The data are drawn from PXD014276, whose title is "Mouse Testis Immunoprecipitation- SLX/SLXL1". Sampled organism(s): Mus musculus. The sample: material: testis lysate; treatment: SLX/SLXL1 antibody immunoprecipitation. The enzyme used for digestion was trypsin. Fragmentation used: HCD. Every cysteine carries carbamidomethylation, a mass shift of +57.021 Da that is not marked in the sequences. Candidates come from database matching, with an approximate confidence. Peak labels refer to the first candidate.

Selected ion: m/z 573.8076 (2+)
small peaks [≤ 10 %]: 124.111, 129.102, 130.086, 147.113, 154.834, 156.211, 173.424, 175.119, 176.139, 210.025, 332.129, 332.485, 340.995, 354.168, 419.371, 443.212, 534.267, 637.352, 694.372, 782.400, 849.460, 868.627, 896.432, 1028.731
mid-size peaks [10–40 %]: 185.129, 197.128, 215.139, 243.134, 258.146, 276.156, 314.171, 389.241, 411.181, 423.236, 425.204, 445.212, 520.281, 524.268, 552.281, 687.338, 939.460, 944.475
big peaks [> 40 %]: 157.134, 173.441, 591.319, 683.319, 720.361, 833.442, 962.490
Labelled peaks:
129.102  y_1-H2O+
130.086  y_1-NH3+
147.113  y_1+
157.134  a_2+
185.129  b_2+
215.139  int LE-CO
243.134  int LE
258.146  y_2-H2O+
276.156  y_2+
314.171  b_3+
332.129  int EAM
389.241  y_3+
443.212  int ELEA
445.212  int LEAM
520.281  y_4+
591.319  y_5+
720.361  y_6+
833.442  y_7+
944.475  y_8-H2O+
962.490  y_8+
Call: ALELEAMLEK
Certainty: 0.99
Next best: n/a
Mods: none; Elemental formula: C50H87N11O17S; Calculated monoisotopic mass: 1145.6002 Da; Precursor error: +0.4 ppm; Intensity explained: 55%; Cleavages seen: 8 of 9; Residues the ladder does not order: A1-L2
Probable second peptide in the scan: LCHLLGMNVMEFTR, 3+, precursor 574.28. Ions: y_1+ 175.119, b_3+ 411.181, y_3+ 423.236, b_4+ 524.268, y_4+ 552.281, b_5+ 637.352, y_5+ 683.319, b_6+ 694.372, y_7+ 896.432, b_8+ 939.460